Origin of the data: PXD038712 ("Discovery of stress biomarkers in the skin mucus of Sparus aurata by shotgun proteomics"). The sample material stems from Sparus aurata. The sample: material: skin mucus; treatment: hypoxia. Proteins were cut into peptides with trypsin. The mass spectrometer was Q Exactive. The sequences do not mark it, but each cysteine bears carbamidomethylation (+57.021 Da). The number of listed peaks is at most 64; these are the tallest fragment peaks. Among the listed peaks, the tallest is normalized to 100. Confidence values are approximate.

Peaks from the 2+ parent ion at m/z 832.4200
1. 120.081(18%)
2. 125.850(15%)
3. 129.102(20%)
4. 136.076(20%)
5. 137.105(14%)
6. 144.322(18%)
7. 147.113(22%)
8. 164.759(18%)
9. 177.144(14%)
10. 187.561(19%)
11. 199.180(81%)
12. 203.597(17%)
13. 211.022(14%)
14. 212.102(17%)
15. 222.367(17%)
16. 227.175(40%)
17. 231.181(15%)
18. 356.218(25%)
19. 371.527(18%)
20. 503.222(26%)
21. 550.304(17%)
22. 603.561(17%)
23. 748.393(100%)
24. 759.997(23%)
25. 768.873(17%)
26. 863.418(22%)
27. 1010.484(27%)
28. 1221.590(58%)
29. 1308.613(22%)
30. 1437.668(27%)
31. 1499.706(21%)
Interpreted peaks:
y1+ +K 147.113
y6+ 748.393
y7+ +D 863.418
y8+ +F 1010.484
y10+ +PN 1221.590
y11+ +S 1308.613
y12+ +E 1437.668
b2+ +LL 227.175
b3+ +E 356.218
y1-H2O+ 129.102
b13-H2O+ 1499.706
a2+ 199.180
int(PN) 212.102
int(PQNY) 503.222
imm F 120.081
imm Y 136.076
Likeliest peptide: LLESPNFDPQNYVK
Chance of being right: 0.99
Competing matches: none
Mass error: +0.1 ppm
Backbone bonds with an ion: 7 of 13
Precursor neutral mass: 1662.825 Da
Stretches of unproven order: P5-N6, P9-V13